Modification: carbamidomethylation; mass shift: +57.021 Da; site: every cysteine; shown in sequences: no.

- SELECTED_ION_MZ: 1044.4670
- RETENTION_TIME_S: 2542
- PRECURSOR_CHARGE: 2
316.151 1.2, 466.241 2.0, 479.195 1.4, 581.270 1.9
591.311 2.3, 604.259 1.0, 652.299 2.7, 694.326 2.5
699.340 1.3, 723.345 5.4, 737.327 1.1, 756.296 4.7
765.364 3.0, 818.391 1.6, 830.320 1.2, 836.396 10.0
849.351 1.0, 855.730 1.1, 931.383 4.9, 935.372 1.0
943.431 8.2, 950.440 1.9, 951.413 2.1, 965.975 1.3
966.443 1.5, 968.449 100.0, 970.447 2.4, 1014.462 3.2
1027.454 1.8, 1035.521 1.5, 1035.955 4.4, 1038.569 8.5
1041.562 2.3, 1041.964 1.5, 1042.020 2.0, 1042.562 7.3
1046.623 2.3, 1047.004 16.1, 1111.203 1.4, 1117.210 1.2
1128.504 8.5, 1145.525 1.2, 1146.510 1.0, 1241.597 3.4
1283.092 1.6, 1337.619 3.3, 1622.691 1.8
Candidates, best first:
1. LIGCCNELNAGYAADGYAR 0.99
Monoisotopic mass: 2086.9201 Da; Precursor mass error: -0.3 ppm; Share of listed intensity explained: 20%; Bonds covered: 10 of 18; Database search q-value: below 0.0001; Measured neutral mass: 2086.919 Da; Residues the ladder does not order: G3-C5, N6-E7, G11-Y12, G16-R19
Fragment annotation:
* 1128.504 = y11
* 943.431 = y9
* 723.345 = y7
* 931.383 = y17(2+)
* 1035.955 = precursor-NH3(2+)
* 1241.597 = y12
* 1014.462 = y10
* 652.299 = y6
* 466.241 = y4
* 581.270 = y5
* 1622.691 = b15
* 830.320 = b7-NH3
* 1145.525 = b10
* 604.259 = b5

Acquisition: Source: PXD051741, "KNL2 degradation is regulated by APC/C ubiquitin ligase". Taxon: Arabidopsis thaliana. Conditions of this sample: extract: IgG bead affinity purification, in-gel tryptic digest. The proteins underwent trypsin digestion. Acquisition was done on maXis.